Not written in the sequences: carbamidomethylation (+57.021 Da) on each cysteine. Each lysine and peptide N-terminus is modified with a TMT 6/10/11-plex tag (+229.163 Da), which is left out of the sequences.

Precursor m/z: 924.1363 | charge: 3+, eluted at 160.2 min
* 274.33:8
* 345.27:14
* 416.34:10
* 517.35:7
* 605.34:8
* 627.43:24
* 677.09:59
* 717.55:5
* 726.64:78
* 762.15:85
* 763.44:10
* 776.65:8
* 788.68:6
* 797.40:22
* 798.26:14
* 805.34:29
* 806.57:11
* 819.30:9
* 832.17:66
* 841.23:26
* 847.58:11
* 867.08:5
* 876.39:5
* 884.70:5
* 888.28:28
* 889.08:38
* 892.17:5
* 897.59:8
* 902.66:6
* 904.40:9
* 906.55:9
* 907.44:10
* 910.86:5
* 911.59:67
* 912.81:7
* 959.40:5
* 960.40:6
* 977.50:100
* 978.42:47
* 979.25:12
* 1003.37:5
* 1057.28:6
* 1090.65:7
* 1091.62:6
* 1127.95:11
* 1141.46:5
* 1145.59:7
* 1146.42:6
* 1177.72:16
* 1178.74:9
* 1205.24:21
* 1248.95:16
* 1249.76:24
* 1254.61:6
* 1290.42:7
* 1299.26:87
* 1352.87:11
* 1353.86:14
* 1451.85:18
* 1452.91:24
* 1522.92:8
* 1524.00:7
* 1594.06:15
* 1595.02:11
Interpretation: LDFLEYNEVVAASLGDQCTAAVR (very high)
Elemental formula: C118[13C]4H193N30[15N]O40S; Backbone bonds with an ion: 14 of 22; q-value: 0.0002; Source protein: Thymus-specific serine protease (PAPYR_4796, A0ABQ8UP29); Position in protein: 200-222; Taxon: Paratrimastix pyriformis; Precursor neutral mass: 2769.387 Da; Residues the ladder does not order: L1-F3, L4-E5, Y6-E8, G15-D16, Q17-C18, V22-R23
What each peak is: 274.33 y(2); 345.27 y(3); 416.34 y(4); 517.35 y(5); 605.34 b(3); 627.43 b(8)²⁺; 677.09 b(9)²⁺ or y(6); 726.64 b(10)²⁺; 762.15 b(11)²⁺; 797.40 b(12)²⁺; 805.34 y(7); 832.17 b(13)-H2O²⁺; 841.23 b(13)²⁺; 847.58 b(5); 897.59 b(14)²⁺; 959.40 y(9)-H2O; 960.40 y(9)-NH3; 977.50 y(9); 978.42 y(9) 13C; 1090.65 y(10); 1091.62 y(10) 13C; 1127.95 b(18)²⁺; 1177.72 y(11); 1178.74 y(11) 13C; 1248.95 b(21)²⁺ or y(12); 1352.87 b(9); 1451.85 b(10); 1522.92 b(11); 1524.00 b(11) 13C; 1594.06 b(12); 1595.02 b(12) 13C

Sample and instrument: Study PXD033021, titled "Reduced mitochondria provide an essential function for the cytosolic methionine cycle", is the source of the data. In terms of species, the sample is from Paratrimastix pyriformis. The sample: material: cells; tmt channels: differential centrifugation subcellular fractions (LOPIT). Digestion enzyme: trypsin. Instrument and fragmentation method: Orbitrap Fusion, CID. Fragment m/z values are accurate only to about 0.5.